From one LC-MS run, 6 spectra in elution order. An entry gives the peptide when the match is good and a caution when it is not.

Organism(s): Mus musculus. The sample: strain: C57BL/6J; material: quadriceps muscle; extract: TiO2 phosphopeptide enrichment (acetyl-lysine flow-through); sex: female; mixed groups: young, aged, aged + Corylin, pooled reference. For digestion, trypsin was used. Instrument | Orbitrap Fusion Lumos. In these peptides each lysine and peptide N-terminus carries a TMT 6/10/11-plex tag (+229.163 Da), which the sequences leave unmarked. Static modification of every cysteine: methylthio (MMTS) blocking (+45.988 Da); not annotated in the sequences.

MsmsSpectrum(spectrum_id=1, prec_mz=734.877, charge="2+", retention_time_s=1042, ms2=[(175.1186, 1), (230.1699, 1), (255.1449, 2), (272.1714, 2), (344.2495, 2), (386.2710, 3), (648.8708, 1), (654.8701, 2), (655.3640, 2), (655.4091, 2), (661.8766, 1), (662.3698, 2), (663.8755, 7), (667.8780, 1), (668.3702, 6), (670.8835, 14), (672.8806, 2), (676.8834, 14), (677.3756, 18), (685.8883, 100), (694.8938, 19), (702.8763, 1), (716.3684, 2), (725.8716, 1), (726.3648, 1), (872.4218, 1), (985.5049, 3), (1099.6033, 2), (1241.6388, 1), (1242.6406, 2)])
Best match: RLSS(ph)TGGQTPR, 0.55; or RLS(ph)STGGQTPR, 0.40
Assigned peaks (top candidate): y1+ +R (175.1186), y2+ +P (272.1714), y7+ (716.3684), b1+ +R (386.2710), y2-NH3+ (255.1449), y9-H3PO4+ (872.4218), y10-H3PO4+ (985.5049), b4-H3PO4+ (655.4091), b9-H3PO4+ (1099.6033), parent-H3PO4++ (685.8883), parent-H2O++ (725.8716), parent-NH3++ (726.3648), intact tag (230.1699)

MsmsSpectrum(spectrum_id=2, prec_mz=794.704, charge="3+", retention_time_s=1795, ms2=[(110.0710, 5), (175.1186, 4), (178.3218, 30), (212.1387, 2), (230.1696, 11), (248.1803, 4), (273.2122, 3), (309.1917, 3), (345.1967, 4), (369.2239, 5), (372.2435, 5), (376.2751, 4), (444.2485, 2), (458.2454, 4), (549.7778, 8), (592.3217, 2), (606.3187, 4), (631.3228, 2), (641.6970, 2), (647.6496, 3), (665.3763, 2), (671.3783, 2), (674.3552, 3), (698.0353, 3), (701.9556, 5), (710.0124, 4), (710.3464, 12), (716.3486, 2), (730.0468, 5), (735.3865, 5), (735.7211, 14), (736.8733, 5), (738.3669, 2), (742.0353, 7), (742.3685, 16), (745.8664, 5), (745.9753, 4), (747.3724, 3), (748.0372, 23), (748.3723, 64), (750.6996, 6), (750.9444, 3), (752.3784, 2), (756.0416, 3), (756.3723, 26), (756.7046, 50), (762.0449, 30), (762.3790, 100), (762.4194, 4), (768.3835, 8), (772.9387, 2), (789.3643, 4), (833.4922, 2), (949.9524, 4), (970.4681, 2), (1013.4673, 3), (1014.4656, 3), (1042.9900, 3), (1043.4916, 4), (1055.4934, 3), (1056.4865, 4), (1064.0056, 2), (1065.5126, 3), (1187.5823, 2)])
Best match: DASQQRNS(ph)LPSSCQRPPR, 0.85
Chemical formula: C89[13C]4H158N32[15N]O34PS2
Bond coverage: 5 of 17
Assigned peaks: y1+ +R (175.1186), y3+ +PP (369.2239), b1+ +D (345.1967), b4+ +ASQ (631.3228), b6++ +QR (458.2454), y9-H2O+ (1055.4934), y17-H3PO4++ (970.4681), b8-H3PO4++ (549.7778), b9-H3PO4++ (606.3187), parent-H3PO4+++ (762.0449), intact tag (230.1696)

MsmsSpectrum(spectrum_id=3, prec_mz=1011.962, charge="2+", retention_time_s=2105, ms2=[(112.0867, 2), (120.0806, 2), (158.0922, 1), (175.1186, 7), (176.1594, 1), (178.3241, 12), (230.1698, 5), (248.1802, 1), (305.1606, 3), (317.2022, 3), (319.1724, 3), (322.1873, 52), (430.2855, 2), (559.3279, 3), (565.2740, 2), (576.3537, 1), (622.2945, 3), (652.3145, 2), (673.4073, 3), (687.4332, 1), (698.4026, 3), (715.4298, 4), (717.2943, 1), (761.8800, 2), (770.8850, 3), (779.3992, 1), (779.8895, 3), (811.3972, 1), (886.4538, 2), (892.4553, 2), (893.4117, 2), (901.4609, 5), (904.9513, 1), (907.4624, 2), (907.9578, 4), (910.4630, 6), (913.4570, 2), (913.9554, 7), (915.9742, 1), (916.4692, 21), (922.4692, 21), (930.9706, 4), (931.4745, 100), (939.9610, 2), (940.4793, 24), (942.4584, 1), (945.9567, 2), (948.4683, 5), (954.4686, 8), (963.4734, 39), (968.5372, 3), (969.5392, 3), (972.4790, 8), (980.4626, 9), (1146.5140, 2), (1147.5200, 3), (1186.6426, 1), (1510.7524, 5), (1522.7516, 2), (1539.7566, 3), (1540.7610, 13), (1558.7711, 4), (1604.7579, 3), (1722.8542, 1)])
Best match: SLERPS(ph)SSASM(ox)AGDFR, 0.40; or SLERPSS(ph)SASM(ox)AGDFR, 0.30; or SLERPSSS(ph)ASM(ox)AGDFR, 0.15; or SLERPSSSAS(ph)M(ox)AGDFR, 0.10
Assigned peaks (top candidate): y1+ +R (175.1186), y2+ +F (322.1873), y5+ +AGD (565.2740), b1+ +S (317.2022), b2+ +L (430.2855), b3+ +E (559.3279), b4+ +R (715.4298), y1-NH3+ (158.0922), y2-NH3+ (305.1606), y9-CH4SO+ (893.4117), b4-NH3+ (698.4026), b7-H3PO4+ (968.5372), a4+ (687.4332), immonium R-NH3 (112.0867), immonium F (120.0806), intact tag (230.1698), b7-H3PO4+ isotope (969.5392)

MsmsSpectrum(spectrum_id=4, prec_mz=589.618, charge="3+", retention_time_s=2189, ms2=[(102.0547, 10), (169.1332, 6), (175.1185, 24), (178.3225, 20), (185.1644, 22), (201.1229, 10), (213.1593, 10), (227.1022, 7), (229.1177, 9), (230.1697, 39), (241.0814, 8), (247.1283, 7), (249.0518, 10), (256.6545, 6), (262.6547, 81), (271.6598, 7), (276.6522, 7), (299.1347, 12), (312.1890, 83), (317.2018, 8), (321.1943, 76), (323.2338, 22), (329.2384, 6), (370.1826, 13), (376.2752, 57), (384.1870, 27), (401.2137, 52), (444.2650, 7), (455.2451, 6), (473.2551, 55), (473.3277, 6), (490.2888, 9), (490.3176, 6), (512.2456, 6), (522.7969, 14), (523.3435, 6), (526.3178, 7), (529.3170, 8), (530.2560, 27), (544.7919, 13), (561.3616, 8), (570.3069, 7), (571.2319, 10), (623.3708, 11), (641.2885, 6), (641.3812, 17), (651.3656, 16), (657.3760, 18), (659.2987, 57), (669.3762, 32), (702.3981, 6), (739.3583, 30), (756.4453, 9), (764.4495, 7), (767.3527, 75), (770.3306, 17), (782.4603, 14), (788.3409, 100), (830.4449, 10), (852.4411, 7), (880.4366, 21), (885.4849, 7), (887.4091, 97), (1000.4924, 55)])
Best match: SSS(ph)PVLVEEEPER, 0.60; or SS(ph)SPVLVEEEPER, 0.35
Assigned peaks (top candidate): y1+ +R (175.1185), y3+ +PE (401.2137), y4+ +E (530.2560), y5+ +E (659.2987), y6+ +E (788.3409), y7+ +V (887.4091), y8+ +L (1000.4924), b1+ +S (317.2018), b3+ +SS(ph) (571.2319), b5+ +PV (767.3527), b6+ +L (880.4366), y3-NH3+ (384.1870), y4-H2O+ (512.2456), y5-H2O+ (641.2885), y6-H2O+ (770.3306), b3-H3PO4+ (473.2551), b4-H3PO4+ (570.3069), b5-H3PO4+ (669.3762), b6-H3PO4+ (782.4603), a5+ (739.3583), a6+ (852.4411), int VL-CO (185.1644), int VE-CO (201.1229), int VL (213.1593), int EP (227.1022), int VE (229.1177), immonium E (102.0547), intact tag (230.1697)

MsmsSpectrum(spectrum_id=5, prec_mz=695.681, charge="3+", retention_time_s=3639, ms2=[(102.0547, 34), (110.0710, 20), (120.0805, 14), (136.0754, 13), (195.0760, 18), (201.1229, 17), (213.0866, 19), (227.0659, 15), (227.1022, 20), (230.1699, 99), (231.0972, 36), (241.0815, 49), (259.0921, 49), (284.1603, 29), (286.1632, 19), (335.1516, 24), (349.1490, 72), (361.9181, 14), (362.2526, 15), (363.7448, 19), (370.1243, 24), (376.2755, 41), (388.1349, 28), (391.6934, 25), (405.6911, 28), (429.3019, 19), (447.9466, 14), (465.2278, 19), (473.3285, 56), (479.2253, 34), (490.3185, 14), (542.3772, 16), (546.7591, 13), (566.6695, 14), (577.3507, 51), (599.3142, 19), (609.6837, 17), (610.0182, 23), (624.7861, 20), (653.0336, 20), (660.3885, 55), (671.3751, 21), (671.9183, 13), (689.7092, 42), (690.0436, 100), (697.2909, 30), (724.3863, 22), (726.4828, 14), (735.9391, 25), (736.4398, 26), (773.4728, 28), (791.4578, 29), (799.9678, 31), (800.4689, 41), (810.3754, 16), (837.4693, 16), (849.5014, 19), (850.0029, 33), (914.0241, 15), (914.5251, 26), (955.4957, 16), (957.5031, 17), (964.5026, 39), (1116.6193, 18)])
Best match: SY(ph)HIFYQIM(ox)SNK, 0.90; or S(ph)YHIFYQIM(ox)SNK, 0.10
Chemical formula: C87[13C]8H144N19[15N]2O27PS
Bond coverage: 8 of 11
Assigned peaks (top candidate): y1+ +K (376.2755), y2+ +N (490.3185), y3+ +S (577.3507), y4+ +M(ox) (724.3863), y5+ +I (837.4693), b3+ +SY(ph)H (697.2909), b3++ (349.1490), b4+ +I (810.3754), b4++ (405.6911), b5++ +F (479.2253), b7++ +YQ (624.7861), y4-CH4SO+ (660.3885), y5-CH4SO+ (773.4728), immonium H (110.0710), immonium F (120.0805), immonium Y (136.0754), intact tag (230.1699)

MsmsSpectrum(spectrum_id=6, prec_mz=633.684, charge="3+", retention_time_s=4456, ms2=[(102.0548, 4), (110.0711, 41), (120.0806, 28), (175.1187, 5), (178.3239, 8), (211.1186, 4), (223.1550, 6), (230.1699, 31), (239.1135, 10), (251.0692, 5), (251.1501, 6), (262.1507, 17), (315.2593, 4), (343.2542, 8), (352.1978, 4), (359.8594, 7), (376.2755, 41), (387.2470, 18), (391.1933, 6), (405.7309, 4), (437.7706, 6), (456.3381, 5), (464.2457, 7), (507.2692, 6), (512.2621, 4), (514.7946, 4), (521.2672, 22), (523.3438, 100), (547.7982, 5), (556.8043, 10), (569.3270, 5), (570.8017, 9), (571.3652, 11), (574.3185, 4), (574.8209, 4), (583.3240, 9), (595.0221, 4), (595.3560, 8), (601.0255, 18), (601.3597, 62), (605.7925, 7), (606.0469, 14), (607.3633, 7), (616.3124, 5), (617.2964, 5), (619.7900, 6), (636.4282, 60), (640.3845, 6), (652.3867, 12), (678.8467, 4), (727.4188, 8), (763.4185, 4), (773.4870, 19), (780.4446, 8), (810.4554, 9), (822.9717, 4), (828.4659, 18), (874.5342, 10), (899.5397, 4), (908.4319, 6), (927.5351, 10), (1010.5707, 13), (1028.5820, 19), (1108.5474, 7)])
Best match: LLDS(ph)STVTHLFK, 0.80; or LLDSS(ph)TVTHLFK, 0.15
Assigned peaks (top candidate): y1+ +K (376.2755), y2+ +F (523.3438), y3+ +L (636.4282), y4+ +H (773.4870), y4++ (387.2470), y5+ +T (874.5342), y5++ (437.7706), b1+ +L (343.2542), b2+ +L (456.3381), b3+ +D (571.3652), b4-H3PO4+ (640.3845), b5-H3PO4+ (727.4188), b6-H3PO4+ (828.4659), b6-H2O+ (908.4319), b7-H3PO4+ (927.5351), b8-H3PO4+ (1028.5820), b8-H2O+ (1108.5474), b9-H3PO4++ (583.3240), a1+ (315.2593), parent-H3PO4+++ (601.0255), int TH-CO (211.1186), int HL-CO (223.1550), int TH (239.1135), int HL (251.1501), int THL (352.1978), immonium H (110.0711), immonium F (120.0806), intact tag (230.1699)